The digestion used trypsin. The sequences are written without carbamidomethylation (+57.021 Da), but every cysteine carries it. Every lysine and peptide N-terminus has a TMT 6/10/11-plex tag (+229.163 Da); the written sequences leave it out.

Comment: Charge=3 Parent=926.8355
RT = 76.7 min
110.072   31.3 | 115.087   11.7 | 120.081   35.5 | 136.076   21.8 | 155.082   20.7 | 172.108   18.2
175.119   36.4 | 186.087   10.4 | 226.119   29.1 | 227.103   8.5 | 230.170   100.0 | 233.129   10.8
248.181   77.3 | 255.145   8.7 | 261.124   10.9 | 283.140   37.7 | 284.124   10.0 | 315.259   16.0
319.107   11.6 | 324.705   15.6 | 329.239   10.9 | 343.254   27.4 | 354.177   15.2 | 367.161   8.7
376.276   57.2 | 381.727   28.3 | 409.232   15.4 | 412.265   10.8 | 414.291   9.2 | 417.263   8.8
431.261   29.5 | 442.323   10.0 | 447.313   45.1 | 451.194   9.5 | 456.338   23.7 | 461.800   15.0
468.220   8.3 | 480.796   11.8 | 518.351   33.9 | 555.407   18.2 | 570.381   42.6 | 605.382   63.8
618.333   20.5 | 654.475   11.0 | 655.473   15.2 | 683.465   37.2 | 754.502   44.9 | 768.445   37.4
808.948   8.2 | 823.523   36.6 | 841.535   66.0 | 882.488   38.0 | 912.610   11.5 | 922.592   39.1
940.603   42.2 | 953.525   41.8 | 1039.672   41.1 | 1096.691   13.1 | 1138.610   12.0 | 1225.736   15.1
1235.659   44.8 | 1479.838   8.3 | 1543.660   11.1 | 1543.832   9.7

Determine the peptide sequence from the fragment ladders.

At charge 3+, a precursor m/z of 926.8355 gives a neutral mass of 2777.485 Da.

Stepping through the y ions from the C-terminus, beginning from water plus a proton (19.018):
y1 376.276: +357.258 = K(+229.16)
y2 447.313: +71.037 = A
y3 518.351: +71.038 = A
y4 605.382: +87.031 = S
y5 768.445: +163.063 = Y
y6 882.488: +114.043 = N
y7 953.525: +71.037 = A
y9 1138.610: +185.085 = a gap consistent with A + N, or G + Q
y10 1235.659: +97.049 = P
From the last y ion to the intact peptide (MH+): 1542.83 = a gap of unknown composition

With a proton (1.007) as the starting point, the b ladder from the N-terminus reads:
b1 343.254: +342.247 = L/I with the terminal +229.16
b2 456.338: +113.084 = L/I
b3 570.381: +114.043 = N
b4 683.465: +113.084 = L/I
b5 754.502: +71.037 = A
b6 841.535: +87.033 = S
b7 940.603: +99.068 = V
b8 1039.672: +99.069 = V
b9 1096.691: +57.019 = G
b10 1225.736: +129.045 = E
b 1543.832: +318.096 = a gap of unknown composition

The steps fix LLNLASVVGE<gap 318.096>P<gap 185.085>ANYSAAK, where a mass stands for residues that they leave open. Read L as L or I.

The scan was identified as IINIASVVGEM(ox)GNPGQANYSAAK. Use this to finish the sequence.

M(ox)GN accounts for the 318.096 gap (calc. 318.100).
GQ accounts for the 185.085 gap (calc. 185.080).
Its calculated mass is 2777.479 Da, and the precursor gives 2777.485.

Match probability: 99%
Labelled peaks:
  136.08 imm Y
  155.08 int(PG)
  186.09 int(GQ)
  230.17 tag ion
  283.14 int(PGQ)
  315.26 a1
  319.11 int(M(ox)GN)
  343.25 b1
  354.18 int(PGQA)
  376.28 y1
  447.31 y2
  456.34 b2
  468.22 int(PGQAN)
  518.35 y3
  570.38 b3
  605.38 y4
  618.33 y10++
  655.47 a4
  683.47 b4
  754.50 b5
  768.45 y5
  823.52 b6-H2O
  841.54 b6
  882.49 y6
  912.61 a7
  922.59 b7-H2O
  940.60 b7
  953.53 y7
  1039.67 b8
  1096.69 b9
  1138.61 y9
  1225.74 b10
  1235.66 y10
  1479.84 b13-CH4SO
  1543.83 b13